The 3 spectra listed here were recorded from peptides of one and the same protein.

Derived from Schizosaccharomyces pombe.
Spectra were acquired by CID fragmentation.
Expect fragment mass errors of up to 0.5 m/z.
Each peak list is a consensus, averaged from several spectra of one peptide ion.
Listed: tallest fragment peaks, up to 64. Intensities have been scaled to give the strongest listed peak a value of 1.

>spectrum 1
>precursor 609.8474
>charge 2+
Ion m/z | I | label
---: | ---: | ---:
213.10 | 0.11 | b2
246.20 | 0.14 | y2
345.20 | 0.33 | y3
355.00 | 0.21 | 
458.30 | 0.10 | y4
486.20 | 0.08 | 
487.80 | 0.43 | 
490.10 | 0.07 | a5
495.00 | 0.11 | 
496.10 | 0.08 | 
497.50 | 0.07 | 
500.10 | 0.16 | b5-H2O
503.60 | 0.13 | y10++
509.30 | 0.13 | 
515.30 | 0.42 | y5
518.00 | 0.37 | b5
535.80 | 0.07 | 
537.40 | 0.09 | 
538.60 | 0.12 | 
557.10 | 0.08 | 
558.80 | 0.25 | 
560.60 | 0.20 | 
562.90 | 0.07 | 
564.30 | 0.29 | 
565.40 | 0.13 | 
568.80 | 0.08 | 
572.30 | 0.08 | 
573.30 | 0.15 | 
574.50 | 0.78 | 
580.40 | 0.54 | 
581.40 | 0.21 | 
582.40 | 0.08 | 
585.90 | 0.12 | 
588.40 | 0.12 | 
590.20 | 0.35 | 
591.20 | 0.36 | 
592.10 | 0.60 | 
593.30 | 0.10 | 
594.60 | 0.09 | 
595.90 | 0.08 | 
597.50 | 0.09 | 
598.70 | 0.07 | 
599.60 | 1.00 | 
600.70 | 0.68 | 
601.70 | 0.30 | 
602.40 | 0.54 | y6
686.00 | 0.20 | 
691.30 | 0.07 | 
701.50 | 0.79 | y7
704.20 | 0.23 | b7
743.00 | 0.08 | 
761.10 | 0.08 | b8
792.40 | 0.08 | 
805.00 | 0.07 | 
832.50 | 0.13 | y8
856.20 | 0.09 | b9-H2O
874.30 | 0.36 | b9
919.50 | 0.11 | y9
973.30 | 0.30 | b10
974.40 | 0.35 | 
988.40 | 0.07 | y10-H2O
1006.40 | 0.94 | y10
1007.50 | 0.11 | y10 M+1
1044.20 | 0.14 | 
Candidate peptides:
1. VISSMVSGIVAR	99%

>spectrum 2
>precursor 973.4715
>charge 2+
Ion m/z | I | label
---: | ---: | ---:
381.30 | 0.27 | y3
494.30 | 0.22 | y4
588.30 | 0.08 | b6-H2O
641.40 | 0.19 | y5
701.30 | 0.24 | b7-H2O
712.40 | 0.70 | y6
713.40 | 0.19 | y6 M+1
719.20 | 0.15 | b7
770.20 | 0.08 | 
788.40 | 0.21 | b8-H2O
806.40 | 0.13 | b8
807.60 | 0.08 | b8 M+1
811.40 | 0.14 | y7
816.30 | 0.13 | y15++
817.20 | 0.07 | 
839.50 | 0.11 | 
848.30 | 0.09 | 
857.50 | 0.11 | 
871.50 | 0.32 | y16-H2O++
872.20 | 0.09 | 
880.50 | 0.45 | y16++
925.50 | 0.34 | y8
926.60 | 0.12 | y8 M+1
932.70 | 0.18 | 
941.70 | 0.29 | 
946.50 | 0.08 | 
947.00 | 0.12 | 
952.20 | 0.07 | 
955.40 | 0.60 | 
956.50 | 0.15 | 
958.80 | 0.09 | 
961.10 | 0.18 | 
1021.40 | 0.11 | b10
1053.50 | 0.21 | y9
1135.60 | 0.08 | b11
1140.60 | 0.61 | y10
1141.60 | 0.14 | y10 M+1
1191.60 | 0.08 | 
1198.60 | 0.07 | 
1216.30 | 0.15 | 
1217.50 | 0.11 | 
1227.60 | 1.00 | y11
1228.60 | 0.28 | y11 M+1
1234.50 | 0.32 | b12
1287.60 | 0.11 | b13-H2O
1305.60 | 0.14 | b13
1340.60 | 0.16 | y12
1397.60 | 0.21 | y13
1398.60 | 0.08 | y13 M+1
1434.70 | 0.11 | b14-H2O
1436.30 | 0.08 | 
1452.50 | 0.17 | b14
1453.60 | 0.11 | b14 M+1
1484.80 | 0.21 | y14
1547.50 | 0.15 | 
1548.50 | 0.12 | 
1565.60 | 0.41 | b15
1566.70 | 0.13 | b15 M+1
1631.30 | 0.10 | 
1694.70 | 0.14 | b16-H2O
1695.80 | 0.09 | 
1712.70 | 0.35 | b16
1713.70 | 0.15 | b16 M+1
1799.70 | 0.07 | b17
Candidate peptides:
1. SVQM(ox)SGLSSQNVAM(ox)IFSK	99%

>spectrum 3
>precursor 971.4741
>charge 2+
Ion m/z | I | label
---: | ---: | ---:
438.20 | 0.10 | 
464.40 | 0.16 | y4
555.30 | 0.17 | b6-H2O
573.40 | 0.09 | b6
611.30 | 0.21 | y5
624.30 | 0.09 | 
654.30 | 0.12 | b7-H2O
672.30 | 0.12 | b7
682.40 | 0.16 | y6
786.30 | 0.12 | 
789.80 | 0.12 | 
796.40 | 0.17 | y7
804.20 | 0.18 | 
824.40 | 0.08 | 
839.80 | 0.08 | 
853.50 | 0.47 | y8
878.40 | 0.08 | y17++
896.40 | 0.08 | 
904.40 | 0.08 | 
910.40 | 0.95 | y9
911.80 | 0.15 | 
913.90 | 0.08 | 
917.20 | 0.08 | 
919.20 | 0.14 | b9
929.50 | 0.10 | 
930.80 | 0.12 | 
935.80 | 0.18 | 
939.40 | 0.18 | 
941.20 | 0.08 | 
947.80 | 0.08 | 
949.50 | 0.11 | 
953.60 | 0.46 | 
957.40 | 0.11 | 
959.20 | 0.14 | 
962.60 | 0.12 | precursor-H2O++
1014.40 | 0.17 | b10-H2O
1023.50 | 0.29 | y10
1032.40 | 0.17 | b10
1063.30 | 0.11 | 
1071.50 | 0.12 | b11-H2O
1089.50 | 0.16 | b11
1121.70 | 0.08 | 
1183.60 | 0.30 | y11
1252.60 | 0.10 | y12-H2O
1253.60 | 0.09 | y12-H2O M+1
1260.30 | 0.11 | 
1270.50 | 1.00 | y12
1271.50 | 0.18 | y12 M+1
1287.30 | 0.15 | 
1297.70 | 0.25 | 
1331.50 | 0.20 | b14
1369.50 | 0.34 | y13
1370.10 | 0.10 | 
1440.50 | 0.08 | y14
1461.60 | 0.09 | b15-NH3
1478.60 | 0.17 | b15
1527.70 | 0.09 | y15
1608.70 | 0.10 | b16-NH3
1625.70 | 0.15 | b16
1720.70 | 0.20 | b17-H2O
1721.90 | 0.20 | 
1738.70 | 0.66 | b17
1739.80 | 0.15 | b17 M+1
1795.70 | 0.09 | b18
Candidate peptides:
1. VSVESAVSC(cam)LGGNAM(ox)FLGK	99%

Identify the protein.
Ornithine carbamoyltransferase, mitochondrial (arg3, P31317).

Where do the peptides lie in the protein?
SVQMSGLSSQNVAMIFSK (44-61), VSVESAVSCLGGNAMFLGK (68-86), VISSMVSGIVAR (103-114).

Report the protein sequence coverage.
49 out of 327 residues (15%).